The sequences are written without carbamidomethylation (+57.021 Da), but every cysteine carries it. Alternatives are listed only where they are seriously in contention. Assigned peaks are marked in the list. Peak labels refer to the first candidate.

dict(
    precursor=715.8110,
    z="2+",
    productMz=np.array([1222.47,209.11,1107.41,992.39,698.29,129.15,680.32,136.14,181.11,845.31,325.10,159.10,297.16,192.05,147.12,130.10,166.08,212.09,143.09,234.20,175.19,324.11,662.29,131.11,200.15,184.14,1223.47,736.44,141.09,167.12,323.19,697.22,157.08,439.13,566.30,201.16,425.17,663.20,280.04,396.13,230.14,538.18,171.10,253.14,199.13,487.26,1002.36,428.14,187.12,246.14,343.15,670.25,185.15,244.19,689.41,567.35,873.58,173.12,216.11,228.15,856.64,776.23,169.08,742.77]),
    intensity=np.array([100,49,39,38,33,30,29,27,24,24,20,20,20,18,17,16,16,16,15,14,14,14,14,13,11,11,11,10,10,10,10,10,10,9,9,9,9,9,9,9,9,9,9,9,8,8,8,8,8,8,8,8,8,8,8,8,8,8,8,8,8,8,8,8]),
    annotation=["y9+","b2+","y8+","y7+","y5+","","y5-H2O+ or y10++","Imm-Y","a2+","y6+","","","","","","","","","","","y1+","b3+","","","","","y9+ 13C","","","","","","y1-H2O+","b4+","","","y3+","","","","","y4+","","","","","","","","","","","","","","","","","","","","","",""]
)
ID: AHDDFFCLSYR
Certainty: firm
Also possible: -
Molecular formula: C64H87N17O19S
Calculated monoisotopic mass: 1429.6085 Da
Intensity explained: 45%
Protein: Berghepain-1 (BP1, A0A509APV9)
Residues: 367-377
Organism: Plasmodium berghei
Precursor neutral mass: 1429.607 Da
Order taken from the database: A1-H2, S9-Y10

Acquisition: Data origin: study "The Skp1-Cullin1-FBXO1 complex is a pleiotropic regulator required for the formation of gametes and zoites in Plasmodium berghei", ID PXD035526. The material is from Plasmodium berghei anka. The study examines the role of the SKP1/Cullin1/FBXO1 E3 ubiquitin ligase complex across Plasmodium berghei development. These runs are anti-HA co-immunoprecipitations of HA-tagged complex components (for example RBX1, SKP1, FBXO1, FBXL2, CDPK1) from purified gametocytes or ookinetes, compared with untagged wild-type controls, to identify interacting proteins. Recorded for this sample: strain: ANKA; extract: anti-HA co-immunoprecipitation. Low-resolution MS/MS; allow 0.5 m/z on fragment masses.